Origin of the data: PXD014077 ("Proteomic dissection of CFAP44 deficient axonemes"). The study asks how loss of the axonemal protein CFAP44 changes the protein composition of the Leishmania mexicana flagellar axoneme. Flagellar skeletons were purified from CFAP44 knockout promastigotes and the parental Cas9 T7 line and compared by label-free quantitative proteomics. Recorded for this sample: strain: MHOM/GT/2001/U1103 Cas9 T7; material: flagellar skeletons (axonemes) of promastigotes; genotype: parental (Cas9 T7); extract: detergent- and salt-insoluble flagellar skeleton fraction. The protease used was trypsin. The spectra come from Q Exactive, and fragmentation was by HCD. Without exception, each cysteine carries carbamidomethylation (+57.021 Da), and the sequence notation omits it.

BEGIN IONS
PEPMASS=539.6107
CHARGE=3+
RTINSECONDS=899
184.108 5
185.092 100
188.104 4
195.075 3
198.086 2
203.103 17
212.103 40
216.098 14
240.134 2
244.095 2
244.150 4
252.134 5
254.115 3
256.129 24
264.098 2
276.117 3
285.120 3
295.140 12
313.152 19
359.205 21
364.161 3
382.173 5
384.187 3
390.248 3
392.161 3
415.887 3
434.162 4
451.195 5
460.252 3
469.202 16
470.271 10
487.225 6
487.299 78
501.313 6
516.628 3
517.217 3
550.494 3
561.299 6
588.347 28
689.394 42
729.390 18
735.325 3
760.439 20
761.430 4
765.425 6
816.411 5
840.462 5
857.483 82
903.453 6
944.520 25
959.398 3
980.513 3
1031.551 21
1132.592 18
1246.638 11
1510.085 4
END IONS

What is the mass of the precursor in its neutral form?
The calculation (m/z − 1.00728) × 3 returns 1615.810 Da.

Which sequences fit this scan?
TTAPNTSSPATTPSRK (confidence 0.99)

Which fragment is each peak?
184.108 -> int. PN-CO, 185.092 -> b2-H2O, 188.104 -> int. NT-CO, 198.086 -> int. NT-H2O, 203.103 -> b2, 212.103 -> int. PN, 216.098 -> int. NT, 244.150 -> y4(2+), 256.129 -> b3-H2O, 276.117 -> int. TSS, 295.140 -> int. PNT-H2O, 313.152 -> int. PNT, 384.187 -> int. TAPN, 390.248 -> y3, 470.271 -> y4-NH3, 487.299 -> y4, 588.347 -> y5, 689.394 -> y6, 760.439 -> y7, 840.462 -> y8-NH3, 857.483 -> y8, 944.520 -> y9, 1031.551 -> y10, 1132.592 -> y11, 1246.638 -> y12

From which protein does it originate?
Guanine nucleotide-binding protein subunit beta-like protein (LMXM_07_1080, E9ALC7), residues 783 to 798.

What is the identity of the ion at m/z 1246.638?
m/z 1246.638 = y12; the last 12 residues (NTSSPATTPSRK), charge 1+.